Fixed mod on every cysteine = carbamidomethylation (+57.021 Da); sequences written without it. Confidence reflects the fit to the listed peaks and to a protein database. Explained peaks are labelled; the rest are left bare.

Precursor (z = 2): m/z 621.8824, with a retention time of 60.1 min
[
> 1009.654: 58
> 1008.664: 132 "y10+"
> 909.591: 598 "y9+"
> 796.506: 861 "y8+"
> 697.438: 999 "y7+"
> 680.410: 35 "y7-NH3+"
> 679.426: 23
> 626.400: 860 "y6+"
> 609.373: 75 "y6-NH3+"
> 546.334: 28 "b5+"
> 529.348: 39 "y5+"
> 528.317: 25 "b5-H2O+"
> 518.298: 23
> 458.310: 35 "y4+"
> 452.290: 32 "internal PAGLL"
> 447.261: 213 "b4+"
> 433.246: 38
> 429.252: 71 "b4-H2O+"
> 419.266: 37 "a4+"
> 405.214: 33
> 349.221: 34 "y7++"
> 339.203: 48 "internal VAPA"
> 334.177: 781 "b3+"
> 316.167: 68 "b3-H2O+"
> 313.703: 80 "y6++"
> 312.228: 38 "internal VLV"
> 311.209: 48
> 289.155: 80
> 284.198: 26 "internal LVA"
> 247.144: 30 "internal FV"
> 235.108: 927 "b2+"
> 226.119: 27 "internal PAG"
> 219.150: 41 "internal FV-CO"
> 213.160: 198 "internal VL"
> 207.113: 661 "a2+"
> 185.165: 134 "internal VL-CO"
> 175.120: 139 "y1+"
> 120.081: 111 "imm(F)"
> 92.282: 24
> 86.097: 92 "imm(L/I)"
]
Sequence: SFVLVAPAGLLR, 0.99
Chemical formula: C59H99N15O14
Matched intensity: 96%
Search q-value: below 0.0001
Precursor neutral mass: 1241.750 Da
Residues whose order the peaks leave open: S1-F2, G9-L11

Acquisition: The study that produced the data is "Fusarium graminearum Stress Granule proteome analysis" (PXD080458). The sample under study is from Fusarium graminearum. Recorded for this sample: extract: stress granule-enriched fraction. Digested with trypsin. Mass spectrometer: Q Exactive.